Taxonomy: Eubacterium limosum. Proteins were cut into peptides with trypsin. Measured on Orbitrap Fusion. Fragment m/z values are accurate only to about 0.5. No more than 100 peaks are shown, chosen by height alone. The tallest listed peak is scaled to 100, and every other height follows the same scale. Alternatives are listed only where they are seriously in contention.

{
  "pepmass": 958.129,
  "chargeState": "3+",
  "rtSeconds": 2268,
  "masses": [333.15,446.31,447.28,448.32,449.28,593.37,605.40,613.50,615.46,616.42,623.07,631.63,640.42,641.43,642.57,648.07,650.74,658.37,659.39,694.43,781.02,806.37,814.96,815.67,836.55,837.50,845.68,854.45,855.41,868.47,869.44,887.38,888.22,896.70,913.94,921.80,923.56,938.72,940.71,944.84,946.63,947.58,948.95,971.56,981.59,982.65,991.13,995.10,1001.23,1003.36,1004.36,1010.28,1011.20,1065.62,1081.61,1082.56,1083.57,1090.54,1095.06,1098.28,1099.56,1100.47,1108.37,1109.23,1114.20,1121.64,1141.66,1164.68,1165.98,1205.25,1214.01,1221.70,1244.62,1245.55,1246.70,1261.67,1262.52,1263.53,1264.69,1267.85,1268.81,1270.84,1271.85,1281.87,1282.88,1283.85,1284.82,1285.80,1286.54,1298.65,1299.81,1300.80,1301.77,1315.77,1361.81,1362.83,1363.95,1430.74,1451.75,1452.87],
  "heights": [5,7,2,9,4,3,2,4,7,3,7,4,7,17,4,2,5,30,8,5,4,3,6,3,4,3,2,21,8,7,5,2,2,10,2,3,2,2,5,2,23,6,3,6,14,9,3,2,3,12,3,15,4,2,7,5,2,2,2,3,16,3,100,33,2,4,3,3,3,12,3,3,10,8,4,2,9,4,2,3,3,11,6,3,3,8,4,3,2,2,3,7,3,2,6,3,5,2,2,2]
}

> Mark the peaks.
y19 2+ 1108.37, b6 658.37, y16 2+ 946.63, y7 854.45, b18 2+ 1010.28, b9 981.59, y17 2+ 1003.36, b21-H2O 2+ 1205.25, b22 2+ 1270.84, y10 1244.62, b16 2+ 896.70, b9 M+1 982.65, b6 M+1 659.39, y10 M+1 1245.55, y7 M+1 855.41, y9 1081.61, y4 446.31, b8 868.47, b15 2+ 814.96, y6 694.43, y3 333.15, y13 2+ 781.02, y5 593.37, y20 2+ 1164.68, y21 2+ 1221.70, b10-NH3 1065.62, y4 M+1 447.28, y11 1315.77

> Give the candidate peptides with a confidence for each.
ATEENIPIITTEMNAYQVC[Carbamidomethyl]TFLGEK
Reliability: confident

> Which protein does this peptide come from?
AraC family transcriptional regulator (B2M23_11905, A0AAC9W3L9), residues 84 to 108 (not unique: other genes encoding it, 1).

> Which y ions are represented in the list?
y3, y4, y5, y6, y7, y9, y10, y11, y13, y16, y17, y19, y20 and y21.

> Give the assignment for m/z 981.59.
m/z 981.59: b9, the first 9 residues (ATEENIPII), charge 1+.